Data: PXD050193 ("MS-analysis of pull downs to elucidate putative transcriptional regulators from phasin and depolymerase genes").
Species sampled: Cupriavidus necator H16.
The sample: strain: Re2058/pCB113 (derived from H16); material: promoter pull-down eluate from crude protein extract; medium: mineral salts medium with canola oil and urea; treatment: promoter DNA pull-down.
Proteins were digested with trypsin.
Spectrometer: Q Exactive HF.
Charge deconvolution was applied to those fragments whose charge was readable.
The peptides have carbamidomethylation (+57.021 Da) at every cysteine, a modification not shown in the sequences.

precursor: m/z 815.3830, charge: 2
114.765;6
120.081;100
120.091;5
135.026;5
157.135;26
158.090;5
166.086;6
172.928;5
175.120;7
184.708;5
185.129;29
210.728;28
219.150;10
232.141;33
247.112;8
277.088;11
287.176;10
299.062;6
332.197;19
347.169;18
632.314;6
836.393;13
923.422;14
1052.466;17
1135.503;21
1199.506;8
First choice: ALFVM[Oxidation]ESGFGLDDGR
ID confidence: firm
Elemental formula: C71H108N18O24S
Calculated mass: 1628.7505 Da
Precursor error: +0.6 ppm
Backbone bonds with an ion: 9 of 14
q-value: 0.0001
From protein: Porin (H16_A3284, Q0K6L3)
Neutral mass: 1628.751 Da
Residues the ladder does not order: A1-L2, G8-D12
Peaks accounted for: 120.081 -> immonium F, 232.141 -> y2+, 185.129 -> b2+, 157.135 -> a2+, 1135.503 -> y11-CH4SO+, 332.197 -> b3+, 347.169 -> y3+, 1052.466 -> y10+, 923.422 -> y9+, 836.393 -> y8+, 277.088 -> M[Oxidation]E internal, 1199.506 -> y11+, 247.112 -> VM[Oxidation] internal, 175.120 -> y1+